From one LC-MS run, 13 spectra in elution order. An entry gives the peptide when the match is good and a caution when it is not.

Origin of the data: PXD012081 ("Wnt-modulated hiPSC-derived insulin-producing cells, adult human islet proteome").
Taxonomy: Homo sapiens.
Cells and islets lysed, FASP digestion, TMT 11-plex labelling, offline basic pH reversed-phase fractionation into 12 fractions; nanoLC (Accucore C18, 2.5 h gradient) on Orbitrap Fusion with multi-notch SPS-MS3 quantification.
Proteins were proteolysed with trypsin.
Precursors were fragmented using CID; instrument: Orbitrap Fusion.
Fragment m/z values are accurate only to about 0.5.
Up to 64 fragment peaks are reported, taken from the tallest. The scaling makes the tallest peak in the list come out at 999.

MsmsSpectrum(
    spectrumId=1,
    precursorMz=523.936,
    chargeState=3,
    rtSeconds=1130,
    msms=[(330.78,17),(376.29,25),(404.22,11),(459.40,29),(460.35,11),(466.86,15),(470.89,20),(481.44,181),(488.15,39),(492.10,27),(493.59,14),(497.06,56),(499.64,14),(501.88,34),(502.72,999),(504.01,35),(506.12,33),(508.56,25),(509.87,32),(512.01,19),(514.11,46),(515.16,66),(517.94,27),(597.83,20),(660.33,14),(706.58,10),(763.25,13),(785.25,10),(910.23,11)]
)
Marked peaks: y(1) (376.29); b(8)^2+ (597.83); b(7)-H2O^2+ (515.16); precursor-H2O^3+ (517.94)
Top hit: [+229.1629]-SNQGFM[+15.9949]HM[+15.9949]K[+229.1629]
Probability: 0.90
Calculated mass: 1568.7845 Da | Explained intensity: 7% | Bond coverage: 1 of 8 | Protein's organism: Homo sapiens

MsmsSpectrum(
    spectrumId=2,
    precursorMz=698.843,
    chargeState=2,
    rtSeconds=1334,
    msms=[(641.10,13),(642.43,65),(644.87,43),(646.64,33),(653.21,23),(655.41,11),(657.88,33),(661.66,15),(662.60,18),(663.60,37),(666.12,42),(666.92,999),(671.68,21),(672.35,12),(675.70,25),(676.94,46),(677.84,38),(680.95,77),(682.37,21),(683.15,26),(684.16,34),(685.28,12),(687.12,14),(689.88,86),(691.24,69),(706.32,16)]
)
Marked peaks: b(4) (691.24); precursor-H2O^2+ (689.88)
Top hit: [+229.1629]-VC[+57.0215]SDTPSVM[+15.9949]R
Probability: 0.60
Alternatives: something else (0.40)

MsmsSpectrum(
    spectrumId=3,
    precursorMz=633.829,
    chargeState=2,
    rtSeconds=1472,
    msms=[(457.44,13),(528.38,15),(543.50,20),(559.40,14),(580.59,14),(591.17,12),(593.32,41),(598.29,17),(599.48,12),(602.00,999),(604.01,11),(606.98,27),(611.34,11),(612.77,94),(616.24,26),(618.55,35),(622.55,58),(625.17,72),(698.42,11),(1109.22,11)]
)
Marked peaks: no ion series assigned
Top hit: [+229.1629]-NLAVAM[+15.9949]C[+57.0215]SR
Probability: 0.90
Calculated mass: 1265.6423 Da | Explained intensity: 0% | Bond coverage: 0 of 8 | Protein's organism: Homo sapiens

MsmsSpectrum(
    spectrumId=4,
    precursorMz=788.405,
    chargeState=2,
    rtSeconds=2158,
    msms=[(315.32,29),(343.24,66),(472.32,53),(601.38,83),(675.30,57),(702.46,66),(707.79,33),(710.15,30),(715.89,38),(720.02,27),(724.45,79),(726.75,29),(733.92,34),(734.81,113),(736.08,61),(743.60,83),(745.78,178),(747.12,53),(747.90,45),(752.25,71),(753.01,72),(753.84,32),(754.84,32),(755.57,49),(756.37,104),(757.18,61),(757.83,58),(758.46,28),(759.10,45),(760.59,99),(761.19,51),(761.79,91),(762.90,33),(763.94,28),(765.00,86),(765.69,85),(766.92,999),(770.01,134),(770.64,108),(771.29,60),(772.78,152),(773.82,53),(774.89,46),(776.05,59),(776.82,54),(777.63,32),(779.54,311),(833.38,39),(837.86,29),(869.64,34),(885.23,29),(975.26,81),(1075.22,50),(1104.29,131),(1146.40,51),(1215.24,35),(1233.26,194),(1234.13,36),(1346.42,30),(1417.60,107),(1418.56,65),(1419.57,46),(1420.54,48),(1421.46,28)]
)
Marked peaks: y(7) (743.60); y(9) (975.26); y(10) (1104.29); b(2) (472.32); b(3) (601.38); b(4) (702.46); b(5) (833.38); b(8) (1146.40); y(11) or b(9) (1233.26); precursor-H2O^2+ (779.54)
Top hit: [+229.1629]-IEETMNQASPAR
Probability: 0.99
Calculated mass: 1574.7925 Da | Explained intensity: 21% | Bond coverage: 5 of 11 | Protein's organism: Homo sapiens

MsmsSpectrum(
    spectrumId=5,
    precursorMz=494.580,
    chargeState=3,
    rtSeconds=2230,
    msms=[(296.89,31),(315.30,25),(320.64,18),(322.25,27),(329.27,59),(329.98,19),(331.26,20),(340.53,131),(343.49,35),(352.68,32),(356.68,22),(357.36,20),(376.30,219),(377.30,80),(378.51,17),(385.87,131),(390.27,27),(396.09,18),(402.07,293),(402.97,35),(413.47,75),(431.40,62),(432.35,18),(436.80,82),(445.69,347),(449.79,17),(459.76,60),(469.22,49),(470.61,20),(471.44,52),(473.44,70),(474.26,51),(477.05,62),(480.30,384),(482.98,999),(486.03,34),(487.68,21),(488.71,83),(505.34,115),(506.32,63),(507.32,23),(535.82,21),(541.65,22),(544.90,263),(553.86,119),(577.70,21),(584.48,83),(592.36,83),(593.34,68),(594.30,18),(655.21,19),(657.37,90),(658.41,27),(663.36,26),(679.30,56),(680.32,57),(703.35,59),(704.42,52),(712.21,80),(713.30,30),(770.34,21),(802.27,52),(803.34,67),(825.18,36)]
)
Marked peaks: y(2) (322.25); y(4) (584.48); y(5) (712.21); b(2) (431.40); b(4) (657.37); b(5)^2+ (385.87); precursor-H2O^3+ (488.71); b(2) isotope (432.35); b(4) isotope (658.41); y(5) isotope (713.30)
Top hit: [+229.1629]-SNPEIQDFM[+15.9949]R
Probability: 0.90
Calculated mass: 1480.7183 Da | Explained intensity: 12% | Bond coverage: 5 of 9 | Protein's organism: Homo sapiens

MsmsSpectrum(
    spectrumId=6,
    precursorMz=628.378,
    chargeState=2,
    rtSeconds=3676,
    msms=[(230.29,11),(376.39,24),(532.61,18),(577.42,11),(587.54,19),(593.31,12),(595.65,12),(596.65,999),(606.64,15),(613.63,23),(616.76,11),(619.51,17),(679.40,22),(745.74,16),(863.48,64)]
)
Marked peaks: y(1) (376.39); y(4) (679.40); b(6)-NH3 (863.48)
Top hit: [+229.1629]-SM[+15.9949]IFGVK[+229.1629]
Probability: 0.90
Calculated mass: 1254.7412 Da | Explained intensity: 9% | Bond coverage: 2 of 6 | Protein's organism: Homo sapiens

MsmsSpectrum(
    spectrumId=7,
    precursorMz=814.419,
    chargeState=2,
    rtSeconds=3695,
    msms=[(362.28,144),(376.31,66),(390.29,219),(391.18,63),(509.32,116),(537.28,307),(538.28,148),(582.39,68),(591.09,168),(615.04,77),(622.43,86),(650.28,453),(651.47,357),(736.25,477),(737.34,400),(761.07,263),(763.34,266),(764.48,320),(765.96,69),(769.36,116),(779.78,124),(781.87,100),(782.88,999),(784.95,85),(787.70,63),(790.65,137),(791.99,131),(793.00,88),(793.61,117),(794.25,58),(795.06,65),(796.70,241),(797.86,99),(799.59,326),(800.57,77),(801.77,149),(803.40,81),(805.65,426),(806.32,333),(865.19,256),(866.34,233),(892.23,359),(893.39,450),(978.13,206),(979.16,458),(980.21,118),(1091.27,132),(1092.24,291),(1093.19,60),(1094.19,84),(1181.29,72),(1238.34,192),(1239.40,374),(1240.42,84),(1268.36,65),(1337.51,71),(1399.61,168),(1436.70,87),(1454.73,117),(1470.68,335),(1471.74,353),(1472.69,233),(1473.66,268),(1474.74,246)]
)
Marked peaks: y(7) (736.25); y(8) (865.19); y(10) (1091.27); y(11) (1238.34); b(1) (390.29); b(2) (537.28); b(3) (650.28); b(4) (763.34); b(5) (892.23); b(10)-NH3 (1337.51); b(11)-NH3 (1436.70); a(1) (362.28); a(2) (509.32); a(3) (622.43); precursor-H2O^2+ (805.65); precursor-NH3^2+ (806.32); b(1) isotope (391.18); b(2) isotope (538.28)
Top hit: [+229.1629]-C[+57.0215]FLLESNSSSVR
Probability: 0.99
Calculated mass: 1626.8238 Da | Explained intensity: 31% | Bond coverage: 5 of 11 | Protein's organism: Homo sapiens

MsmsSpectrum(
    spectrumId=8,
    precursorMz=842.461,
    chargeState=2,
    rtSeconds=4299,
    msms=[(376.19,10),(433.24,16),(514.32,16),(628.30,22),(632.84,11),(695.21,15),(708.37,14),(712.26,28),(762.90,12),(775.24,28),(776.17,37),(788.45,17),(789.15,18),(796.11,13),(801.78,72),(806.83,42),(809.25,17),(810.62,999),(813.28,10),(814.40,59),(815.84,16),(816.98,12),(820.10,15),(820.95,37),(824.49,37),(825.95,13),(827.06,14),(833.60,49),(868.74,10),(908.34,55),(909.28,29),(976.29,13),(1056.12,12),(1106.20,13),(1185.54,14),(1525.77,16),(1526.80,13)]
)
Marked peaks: y(6) (908.34); b(5) (776.17); precursor-H2O^2+ (833.60); y(6) isotope (909.28)
Top hit: [+229.1629]-NGIM[+15.9949]DTVQFGK[+229.1629]
Probability: 0.90
Calculated mass: 1682.9067 Da | Explained intensity: 9% | Bond coverage: 1 of 10 | Protein's organism: Homo sapiens

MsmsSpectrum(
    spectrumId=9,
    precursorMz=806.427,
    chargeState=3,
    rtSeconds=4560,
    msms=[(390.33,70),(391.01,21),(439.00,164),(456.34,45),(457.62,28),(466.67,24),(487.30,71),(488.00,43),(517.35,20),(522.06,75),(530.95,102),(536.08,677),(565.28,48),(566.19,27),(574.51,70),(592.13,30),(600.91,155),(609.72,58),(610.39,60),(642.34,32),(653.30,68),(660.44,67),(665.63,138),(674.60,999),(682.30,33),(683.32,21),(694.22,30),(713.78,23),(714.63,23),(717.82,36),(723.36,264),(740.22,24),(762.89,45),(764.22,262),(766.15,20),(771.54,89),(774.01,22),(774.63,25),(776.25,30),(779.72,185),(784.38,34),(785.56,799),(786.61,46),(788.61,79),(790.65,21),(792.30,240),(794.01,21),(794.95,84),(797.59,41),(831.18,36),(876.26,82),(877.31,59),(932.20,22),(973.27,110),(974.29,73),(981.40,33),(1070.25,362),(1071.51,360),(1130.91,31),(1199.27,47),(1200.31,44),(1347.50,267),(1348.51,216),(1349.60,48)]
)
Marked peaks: y(6) (682.30); y(8) (876.26); y(9) (973.27); y(10) (1070.25); y(10)^2+ (536.08); y(15)^2+ (794.01); b(4) (694.22); b(5) (831.18); b(6) (932.20); b(7)^2+ (530.95); b(10) (1347.50); b(10)^2+ (674.60); b(11)^2+ (723.36); b(12)^2+ (771.54); b(16)^2+ (981.40); y(4)-NH3 or y(8)^2+ (439.00); b(10)-NH3^2+ or b(10)-H2O^2+ (665.63); y(8) isotope (877.31); y(9) isotope (974.29); b(10) isotope (1348.51)
Top hit: [+229.1629]-YSTLHTQSAEPPPPPEPARI
Probability: 0.99
Calculated mass: 2416.2590 Da | Explained intensity: 51% | Bond coverage: 9 of 19 | Protein's organism: Homo sapiens

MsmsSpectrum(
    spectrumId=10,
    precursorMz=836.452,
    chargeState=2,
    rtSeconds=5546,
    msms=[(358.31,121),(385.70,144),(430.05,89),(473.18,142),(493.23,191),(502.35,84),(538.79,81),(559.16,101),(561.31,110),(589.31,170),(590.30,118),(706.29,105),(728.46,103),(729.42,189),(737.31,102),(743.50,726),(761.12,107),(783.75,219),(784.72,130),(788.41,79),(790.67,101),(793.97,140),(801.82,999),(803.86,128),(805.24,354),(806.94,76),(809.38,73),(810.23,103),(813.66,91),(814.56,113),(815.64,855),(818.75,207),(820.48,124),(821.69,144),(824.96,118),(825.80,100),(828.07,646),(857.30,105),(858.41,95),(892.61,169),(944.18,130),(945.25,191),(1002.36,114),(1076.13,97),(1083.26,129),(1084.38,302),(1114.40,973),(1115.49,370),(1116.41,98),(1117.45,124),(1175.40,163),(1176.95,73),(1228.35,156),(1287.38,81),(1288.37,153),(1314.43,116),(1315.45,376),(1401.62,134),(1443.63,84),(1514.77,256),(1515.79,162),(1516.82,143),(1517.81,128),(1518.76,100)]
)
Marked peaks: y(6) (728.46); b(1) (358.31); b(3) (502.35); b(4) (589.31); b(6) (815.64)
Top hit: [+229.1629]-QSGSPEEMVLLPR
Probability: 0.98
Calculated mass: 1670.8864 Da | Explained intensity: 11% | Bond coverage: 5 of 12 | Protein's organism: Homo sapiens

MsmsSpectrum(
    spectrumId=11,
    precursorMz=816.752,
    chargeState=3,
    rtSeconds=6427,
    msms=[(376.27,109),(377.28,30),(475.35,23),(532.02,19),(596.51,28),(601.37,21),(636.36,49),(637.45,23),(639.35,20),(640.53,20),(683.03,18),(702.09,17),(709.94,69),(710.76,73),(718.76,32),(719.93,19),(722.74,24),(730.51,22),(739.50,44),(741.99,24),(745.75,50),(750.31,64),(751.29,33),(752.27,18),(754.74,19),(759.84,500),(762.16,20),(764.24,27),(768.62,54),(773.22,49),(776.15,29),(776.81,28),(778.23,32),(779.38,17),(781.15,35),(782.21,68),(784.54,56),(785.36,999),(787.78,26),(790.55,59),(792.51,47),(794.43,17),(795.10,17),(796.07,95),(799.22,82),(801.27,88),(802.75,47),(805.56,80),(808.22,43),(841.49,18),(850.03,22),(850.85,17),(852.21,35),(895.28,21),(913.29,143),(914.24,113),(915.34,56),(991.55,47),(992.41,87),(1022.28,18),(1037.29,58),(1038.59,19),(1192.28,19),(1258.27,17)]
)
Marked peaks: y(1) (376.27); y(2) (475.35); y(5) (913.29); b(4) (636.36); b(9)^2+ (596.51); b(13)-H2O^2+ (759.84); y(12)-H2O^2+ or y(12)-NH3^2+ (799.22); y(1) isotope (377.28); b(4) isotope (637.45)
Top hit: [+229.1629]-YATAPTDIESGTVYDC[+57.0215]VK[+229.1629]
Probability: 0.90
Calculated mass: 2447.2296 Da | Explained intensity: 24% | Bond coverage: 5 of 17 | Protein's organism: Homo sapiens

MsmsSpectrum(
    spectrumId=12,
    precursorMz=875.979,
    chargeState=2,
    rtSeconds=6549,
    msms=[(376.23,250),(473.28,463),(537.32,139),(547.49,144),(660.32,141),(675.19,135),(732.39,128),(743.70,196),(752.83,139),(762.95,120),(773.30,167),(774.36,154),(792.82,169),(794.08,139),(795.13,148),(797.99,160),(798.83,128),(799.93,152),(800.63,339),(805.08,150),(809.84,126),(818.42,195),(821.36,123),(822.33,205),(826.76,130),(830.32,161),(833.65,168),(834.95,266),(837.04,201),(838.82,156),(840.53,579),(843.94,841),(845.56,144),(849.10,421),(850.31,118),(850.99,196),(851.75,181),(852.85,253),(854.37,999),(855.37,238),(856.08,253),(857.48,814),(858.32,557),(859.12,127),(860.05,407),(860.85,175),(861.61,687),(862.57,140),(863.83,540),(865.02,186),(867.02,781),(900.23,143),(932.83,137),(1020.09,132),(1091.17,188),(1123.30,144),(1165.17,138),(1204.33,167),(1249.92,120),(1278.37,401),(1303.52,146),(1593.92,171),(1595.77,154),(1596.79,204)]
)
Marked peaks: y(4) (547.49); y(5) (660.32); y(10) (1249.92); b(6) (857.48); b(10) (1303.52); b(6)-NH3 (840.53); precursor-H2O^2+ (867.02); b(6) isotope (858.32)
Top hit: [+229.1629]-TGNLNQYAIVLC[+57.0215]R
Probability: 0.90
Calculated mass: 1749.9399 Da | Explained intensity: 20% | Bond coverage: 5 of 12 | Protein's organism: Homo sapiens

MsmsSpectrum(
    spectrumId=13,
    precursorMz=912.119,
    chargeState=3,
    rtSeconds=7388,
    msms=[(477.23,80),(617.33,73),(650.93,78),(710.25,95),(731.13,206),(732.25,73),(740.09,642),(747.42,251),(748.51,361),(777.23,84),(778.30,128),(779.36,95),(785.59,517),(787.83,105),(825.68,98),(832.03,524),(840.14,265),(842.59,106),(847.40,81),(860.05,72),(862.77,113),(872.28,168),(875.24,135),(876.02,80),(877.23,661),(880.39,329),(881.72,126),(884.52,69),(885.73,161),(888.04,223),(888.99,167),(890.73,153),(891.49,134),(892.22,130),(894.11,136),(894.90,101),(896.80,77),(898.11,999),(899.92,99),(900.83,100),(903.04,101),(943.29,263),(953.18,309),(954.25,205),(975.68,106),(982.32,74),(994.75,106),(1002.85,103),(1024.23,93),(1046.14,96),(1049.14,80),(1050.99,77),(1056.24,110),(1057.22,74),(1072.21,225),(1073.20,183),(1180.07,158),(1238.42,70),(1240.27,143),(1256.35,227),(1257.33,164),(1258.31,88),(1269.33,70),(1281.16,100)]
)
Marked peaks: y(10) (953.18); y(10)^2+ (477.23); y(11) (1024.23); y(15)^2+ (740.09); y(17)^2+ (832.03); y(20)^2+ (994.75); b(8) (1072.21); b(10) (1256.35); b(10)-H2O (1238.42); y(10) isotope (954.25); b(8) isotope (1073.20); b(10) isotope (1257.33)
Top hit: [+229.1629]-AAEM[+15.9949]VPDLPSPPMEAPAPASNPSGR
Probability: 0.70
Alternatives: [+229.1629]-AAEMVPDLPSPPM[+15.9949]EAPAPASNPSGR (0.20)
Localization is not certain.
Protein's organism: Homo sapiens